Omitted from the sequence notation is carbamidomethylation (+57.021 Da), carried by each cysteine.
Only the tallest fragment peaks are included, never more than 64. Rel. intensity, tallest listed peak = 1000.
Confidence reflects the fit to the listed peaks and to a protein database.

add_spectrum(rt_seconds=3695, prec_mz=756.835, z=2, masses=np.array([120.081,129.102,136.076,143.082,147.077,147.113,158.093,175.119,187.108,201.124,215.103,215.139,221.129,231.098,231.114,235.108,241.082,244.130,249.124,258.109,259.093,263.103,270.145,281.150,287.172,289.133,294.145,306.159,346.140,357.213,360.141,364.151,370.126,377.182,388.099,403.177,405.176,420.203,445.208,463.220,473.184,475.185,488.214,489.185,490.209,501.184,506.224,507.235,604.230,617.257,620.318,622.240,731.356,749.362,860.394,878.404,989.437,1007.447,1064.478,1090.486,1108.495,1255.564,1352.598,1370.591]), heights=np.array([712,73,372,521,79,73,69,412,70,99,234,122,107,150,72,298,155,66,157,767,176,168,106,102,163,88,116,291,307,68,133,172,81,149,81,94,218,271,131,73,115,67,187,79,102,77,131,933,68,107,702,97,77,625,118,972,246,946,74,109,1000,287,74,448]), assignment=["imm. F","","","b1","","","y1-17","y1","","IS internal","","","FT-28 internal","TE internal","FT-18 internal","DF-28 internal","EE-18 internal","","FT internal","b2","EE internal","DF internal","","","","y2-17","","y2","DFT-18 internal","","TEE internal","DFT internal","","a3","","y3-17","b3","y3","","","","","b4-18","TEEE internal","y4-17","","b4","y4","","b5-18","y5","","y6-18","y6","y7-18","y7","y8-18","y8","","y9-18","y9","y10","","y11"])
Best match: [Carbamyl]-VDFTEEEISNMR
Estimated probability: 0.99
Also possible: none
PTMs: carbamylation on the N-terminus
Intensity explained: 83%
Cleavages seen: 11 of 11
Species: Homo sapiens
Stretches of unproven order: none

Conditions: The material is from Homo sapiens. Sample conditions: clinical group: histologically normal; time: adult; material: monocytes; extract: basic reversed-phase peptide fractionation; method: basic reversed-phase fractionation, LTQ Orbitrap Elite; fraction: 27. The proteins had been digested by trypsin. The spectra were recorded with HCD fragmentation.